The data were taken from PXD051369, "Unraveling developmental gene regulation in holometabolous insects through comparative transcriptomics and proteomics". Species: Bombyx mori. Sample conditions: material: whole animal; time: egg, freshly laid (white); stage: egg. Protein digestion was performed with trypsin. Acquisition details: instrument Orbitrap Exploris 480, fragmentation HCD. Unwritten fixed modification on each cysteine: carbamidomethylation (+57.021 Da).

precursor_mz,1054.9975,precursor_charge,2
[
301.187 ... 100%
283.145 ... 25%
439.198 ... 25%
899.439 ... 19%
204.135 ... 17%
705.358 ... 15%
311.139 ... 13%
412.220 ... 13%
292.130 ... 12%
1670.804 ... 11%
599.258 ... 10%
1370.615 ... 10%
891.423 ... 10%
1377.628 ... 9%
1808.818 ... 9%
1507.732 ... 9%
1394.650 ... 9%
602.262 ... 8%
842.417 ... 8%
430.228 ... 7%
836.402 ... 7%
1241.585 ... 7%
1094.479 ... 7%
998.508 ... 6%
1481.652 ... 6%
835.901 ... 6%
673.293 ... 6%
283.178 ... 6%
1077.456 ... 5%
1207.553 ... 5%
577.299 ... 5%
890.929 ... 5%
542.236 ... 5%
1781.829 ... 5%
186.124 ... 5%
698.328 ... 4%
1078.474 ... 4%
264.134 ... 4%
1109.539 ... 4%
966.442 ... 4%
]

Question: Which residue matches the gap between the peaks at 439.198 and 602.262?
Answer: The match is tyrosine (Y): gap 163.064, residue mass 163.063.

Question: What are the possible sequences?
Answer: FYQYIH(ox)DQVGHGAFEPGK (highly likely)

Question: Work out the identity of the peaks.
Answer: y2-H2O (186.124) | y2 (204.135) | internal YQ-CO (264.134) | a2 (283.145) | y3-H2O (283.178) | internal YQ (292.130) | y3 (301.187) | b2 (311.139) | y4-H2O (412.220) | y4 (430.228) | b3 (439.198) | y5 (577.299) | b4 (602.262) | y7 (705.358) | y15++ (835.901) | y15++ isotope (836.402) | y8 (842.417) | y16-H2O++ (890.929) | y16-NH3++ (891.423) | y9 (899.439) | y10 (998.508) | y11-NH3 (1109.539) | y12 (1241.585) | y13-NH3 (1377.628) | y13 (1394.650) | y14 (1507.732) | y15 (1670.804) | y16-NH3 (1781.829) | b15 (1808.818)

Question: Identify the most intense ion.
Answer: Ion: y3. m/z: 301.187. Corresponds to the last 3 residues (PGK), charge 1+.

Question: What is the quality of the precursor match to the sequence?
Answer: By calculation the m/z is 1054.9949, which means an error of +2.5 ppm.

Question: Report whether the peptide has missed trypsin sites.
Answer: No site was missed.